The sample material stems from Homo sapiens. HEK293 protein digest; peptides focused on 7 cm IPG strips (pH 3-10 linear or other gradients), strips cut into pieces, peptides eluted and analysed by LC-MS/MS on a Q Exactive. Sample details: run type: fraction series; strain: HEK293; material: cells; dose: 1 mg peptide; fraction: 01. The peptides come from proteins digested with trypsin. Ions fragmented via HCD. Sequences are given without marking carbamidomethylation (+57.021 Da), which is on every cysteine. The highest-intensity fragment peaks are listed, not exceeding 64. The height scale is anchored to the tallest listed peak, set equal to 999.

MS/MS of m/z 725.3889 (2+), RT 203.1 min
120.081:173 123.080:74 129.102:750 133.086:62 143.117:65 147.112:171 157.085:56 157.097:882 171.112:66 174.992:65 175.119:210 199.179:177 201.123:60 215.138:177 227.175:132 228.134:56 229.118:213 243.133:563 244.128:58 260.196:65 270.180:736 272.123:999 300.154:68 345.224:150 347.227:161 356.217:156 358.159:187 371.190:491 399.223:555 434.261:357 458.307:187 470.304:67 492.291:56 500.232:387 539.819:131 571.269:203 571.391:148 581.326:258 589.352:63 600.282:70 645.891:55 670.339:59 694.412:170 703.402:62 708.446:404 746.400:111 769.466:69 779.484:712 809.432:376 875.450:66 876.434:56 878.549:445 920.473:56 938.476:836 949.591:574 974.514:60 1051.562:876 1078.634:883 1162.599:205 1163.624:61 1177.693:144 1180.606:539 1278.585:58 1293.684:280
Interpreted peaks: 147.112 (y1 +K) | 260.196 (y2 +L) | 347.227 (y3 +S) | 434.261 (y4 +S) | 581.326 (y5 +F) | 694.412 (y6 +L) | 809.432 (y7 +D) | 938.476 (y8 +E) | 1051.562 (y9 +I) | 1180.606 (y10 +E) | 1293.684 (y11 +L) | 157.097 (b1 +(+43.01)-I) | 270.180 (b2 +L) | 399.223 (b3 +E) | 920.473 (y8-H2O) | 1162.599 (y10-H2O) | 129.102 (a1) | 201.123 (internal-SL) | 215.138 (internal-LE-CO) | 229.118 (internal-DL) | 243.133 (internal-LE) | 356.217 (internal-LEI) | 358.159 (internal-IED) | 120.081 (immonium F)
Possible peptides:
* (+43.01)-ILEIEDLFSSLK (0.99)
Modifications: carbamylation on the N-terminus; Intensity explained: 53%; Cleavages seen: 11 of 11; Protein's organism: Homo sapiens; Precursor neutral mass: 1448.763 Da